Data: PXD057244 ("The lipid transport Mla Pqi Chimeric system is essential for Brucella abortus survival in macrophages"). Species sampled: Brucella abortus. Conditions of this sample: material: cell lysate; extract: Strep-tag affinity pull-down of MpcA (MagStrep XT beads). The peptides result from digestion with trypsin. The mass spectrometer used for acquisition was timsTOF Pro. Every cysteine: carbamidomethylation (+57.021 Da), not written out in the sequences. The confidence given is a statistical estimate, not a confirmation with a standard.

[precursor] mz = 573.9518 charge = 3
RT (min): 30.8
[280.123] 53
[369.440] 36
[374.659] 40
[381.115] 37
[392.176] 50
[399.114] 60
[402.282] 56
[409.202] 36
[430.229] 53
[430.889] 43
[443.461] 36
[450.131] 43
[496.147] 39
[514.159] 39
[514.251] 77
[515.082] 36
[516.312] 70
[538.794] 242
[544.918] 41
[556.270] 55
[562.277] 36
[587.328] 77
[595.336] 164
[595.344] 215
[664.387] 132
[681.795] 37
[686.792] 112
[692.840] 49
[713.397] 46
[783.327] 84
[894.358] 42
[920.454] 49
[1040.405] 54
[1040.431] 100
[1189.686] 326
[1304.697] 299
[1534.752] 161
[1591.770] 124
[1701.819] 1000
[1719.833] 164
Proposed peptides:
1. QGDDDLREQFNAAIK (confidence 0.90)
Mods: none; Monoisotopic mass: 1718.8224 Da; Share of listed intensity explained: 36%; Protein: Amino acid ABC transporter, periplasmic amino acid-binding protein (BruAb2_0594, Q578C7); Position in protein: 222-236; Taxon: Brucella abortus; Precursor neutral mass: 1718.834 Da; Residues the ladder does not order: R7-F10, N11-K15
Matched peaks:
mz,ion
1304.697,y11
538.794,y9^2+
595.336,y10^2+
1719.833,parent
1534.752,y13
1591.770,y14
686.792,b12-17^2+
1040.431,b9-17
783.327,b7-17
516.312,y5
399.114,b4-17